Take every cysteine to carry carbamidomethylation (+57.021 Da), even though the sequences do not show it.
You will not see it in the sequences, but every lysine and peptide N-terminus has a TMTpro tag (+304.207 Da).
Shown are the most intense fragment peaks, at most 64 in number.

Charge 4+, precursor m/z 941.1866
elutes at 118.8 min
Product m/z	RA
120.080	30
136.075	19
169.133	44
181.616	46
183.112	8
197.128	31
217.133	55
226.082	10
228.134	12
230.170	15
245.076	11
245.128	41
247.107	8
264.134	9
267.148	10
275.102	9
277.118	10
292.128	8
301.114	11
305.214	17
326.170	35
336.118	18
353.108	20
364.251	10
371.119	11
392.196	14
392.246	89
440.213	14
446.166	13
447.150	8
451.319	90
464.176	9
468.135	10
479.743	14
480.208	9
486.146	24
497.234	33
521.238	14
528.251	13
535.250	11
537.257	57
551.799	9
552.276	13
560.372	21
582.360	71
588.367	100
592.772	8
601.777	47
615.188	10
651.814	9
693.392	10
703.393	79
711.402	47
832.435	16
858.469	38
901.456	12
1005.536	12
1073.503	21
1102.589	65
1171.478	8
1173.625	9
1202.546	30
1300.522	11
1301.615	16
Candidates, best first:
* SPVDES[Phospho]GDEVQYGDVPVENGMAPFFEMK 99%
PTMs: phosphorylation on S6; Intensity explained: 76%; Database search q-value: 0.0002; From protein: Palladin (PALLD, Q8WX93); Species: Homo sapiens
Explained peaks:
- y1, 451.319
- y2, 582.360
- y3, 711.402
- y4, 858.469
- y5, 1005.536
- y6, 1102.589
- y6^2, 551.799
- y7, 1173.625
- b1, 392.246
- b3, 588.367
- b4, 703.393
- b5, 832.435
- b8, 1171.478
- b9, 1300.522
- y3-18, 693.392
- b6-98, 901.456
- b8-98, 1073.503
- b9-98, 1202.546
- b10-98, 1301.615
- a1, 364.251
- a3, 560.372
- PV-28 internal, 169.133
- PV internal, 197.128
- PF-28 internal, 217.133
- VQ internal, 228.134
- DE internal, 245.076
- PF internal, 245.128
- QY-28 internal, 264.134
- FE internal, 277.118
- QY internal, 292.128
- ENG internal, 301.114
- PVE internal, 326.170
- YGD internal, 336.118
- PFF internal, 392.196
- PVEN internal, 440.213
- QYGD internal, 464.176
- PVENG internal, 497.234
- PFFE internal, 521.238
- imm. F, 120.080
- imm. Y, 136.075
- cleaved tag, 305.214

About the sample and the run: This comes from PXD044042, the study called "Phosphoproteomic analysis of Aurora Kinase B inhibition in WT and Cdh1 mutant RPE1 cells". Organism of origin: Homo sapiens. Sample details: strain: RPE1; material: cells; tmt mix: wild type and Cdh1 mutant, barasertib and untreated. Protein digestion was performed with trypsin. Instrument and fragmentation method: Orbitrap Eclipse, HCD.